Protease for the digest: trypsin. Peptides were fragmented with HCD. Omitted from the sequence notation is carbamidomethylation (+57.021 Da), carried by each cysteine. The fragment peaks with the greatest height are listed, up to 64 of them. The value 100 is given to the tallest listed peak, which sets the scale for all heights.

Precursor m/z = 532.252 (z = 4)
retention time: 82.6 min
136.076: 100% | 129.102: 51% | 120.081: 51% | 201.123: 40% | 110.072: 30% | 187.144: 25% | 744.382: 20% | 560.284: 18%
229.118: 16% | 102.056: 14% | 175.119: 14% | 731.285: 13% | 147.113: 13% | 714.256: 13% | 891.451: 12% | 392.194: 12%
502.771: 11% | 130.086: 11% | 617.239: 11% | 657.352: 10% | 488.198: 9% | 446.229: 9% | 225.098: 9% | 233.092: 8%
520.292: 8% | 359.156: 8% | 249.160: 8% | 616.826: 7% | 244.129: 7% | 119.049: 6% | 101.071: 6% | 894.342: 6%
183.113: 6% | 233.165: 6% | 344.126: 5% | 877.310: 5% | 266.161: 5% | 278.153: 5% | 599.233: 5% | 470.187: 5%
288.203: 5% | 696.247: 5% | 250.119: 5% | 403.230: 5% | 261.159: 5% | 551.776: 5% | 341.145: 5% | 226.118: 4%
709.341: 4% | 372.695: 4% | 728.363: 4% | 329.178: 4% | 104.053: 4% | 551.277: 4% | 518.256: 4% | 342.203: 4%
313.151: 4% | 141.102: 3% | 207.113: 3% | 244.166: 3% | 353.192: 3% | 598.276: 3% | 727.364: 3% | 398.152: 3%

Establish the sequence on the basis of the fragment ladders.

The 4+ precursor ion, m/z 532.252, has neutral mass 2124.979 Da.

Stepping through the y ions from the C-terminus, beginning from water plus a proton (19.018):
y1 147.113: +128.095 = K
y2 278.153: +131.040 = M
y3 392.194: +114.041 = N
y4 520.292: +128.098 = K
y5 657.352: +137.060 = H
y6 744.382: +87.030 = S
y7 891.451: +147.069 = F
What remains between the final y ion and the whole peptide (MH+)? 1234.54 = a gap (residues unknown)

b ladder as read from the N-terminus, with a proton (1.007) as the base:
b2 244.129: +243.122 = possibly D + K, or R + S (order not shown)
b3 359.156: +115.027 = D
b4 488.198: +129.042 = E
b5 617.239: +129.041 = E
b6 731.285: +114.046 = N
b7 894.342: +163.057 = Y

From b 894.342, y 891.451 and the neutral mass: 341.20 = a gap (residues unknown)

What the steps support is <gap 243.122>DEENY<gap 341.20>FSHKNMK; they leave the rest open.

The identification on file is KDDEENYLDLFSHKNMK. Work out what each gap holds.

243.122 Da is KD, whose residues add up to 243.122.
341.20 Da is LDL, whose residues add up to 341.195.
The whole peptide comes to 2124.979 Da, against 2124.979 measured.

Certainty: confident
Assignments: Imm-E at 102.056, Imm-M at 104.053, Imm-H at 110.072, Imm-F at 120.081, y1-H2O at 129.102, y1-NH3 at 130.086, Imm-Y at 136.076, y1 at 147.113, internal LD-CO at 201.123, internal SH at 225.098, b2-H2O at 226.118, internal LD at 229.118, internal LF-CO at 233.165, b2 at 244.129, internal LF at 261.159, internal HK at 266.161, y2 at 278.153, y5 2+ at 329.178, b3-H2O at 341.145, internal LDL at 342.203, internal SHK at 353.192, b3 at 359.156, y6 2+ at 372.695, y3 at 392.194, y7 2+ at 446.229, b4-H2O at 470.187, b4 at 488.198, y8 2+ at 502.771, y4 at 520.292, y9-H2O 2+ at 551.277, y9-NH3 2+ at 551.776, y9 2+ at 560.284, b5-H2O at 599.233, y10 2+ at 616.826, b5 at 617.239, y5 at 657.352, b6-NH3 at 714.256, b6 at 731.285, y6 at 744.382, y7 at 891.451, b7 at 894.342